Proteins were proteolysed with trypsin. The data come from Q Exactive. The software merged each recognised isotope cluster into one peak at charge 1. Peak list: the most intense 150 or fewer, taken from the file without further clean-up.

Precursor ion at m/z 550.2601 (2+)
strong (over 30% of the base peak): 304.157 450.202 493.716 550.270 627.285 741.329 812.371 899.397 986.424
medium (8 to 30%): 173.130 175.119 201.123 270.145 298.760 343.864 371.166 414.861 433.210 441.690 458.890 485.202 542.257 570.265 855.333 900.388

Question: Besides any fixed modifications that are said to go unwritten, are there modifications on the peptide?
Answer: Negative.

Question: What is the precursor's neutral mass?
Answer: Computed: 1098.506 Da. Method: (m/z − 1.00728) × 2.

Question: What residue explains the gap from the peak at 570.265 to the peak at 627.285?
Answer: The peaks are 57.020 apart, matching glycine (G) with residue mass 57.021.

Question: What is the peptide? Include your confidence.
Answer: LSSANGHEER
Estimated probability: 99%
Not ruled out: none in contention

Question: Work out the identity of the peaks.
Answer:
y8 899.397
y8++ 450.202
y6 741.329
y9++ 493.716
y5 627.285
y9 986.424
y2 304.157
y7 812.371
y1 175.119
y6++ 371.166
y3 433.210
y8-NH3++ 441.690
b3-H2O 270.145
y4 570.265
y9-NH3++ 485.202
b2 201.123
a2 173.130

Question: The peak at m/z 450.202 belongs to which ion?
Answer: The annotation at m/z 450.202 is y8++, which stands for the last 8 residues (SANGHEER), charge 2+.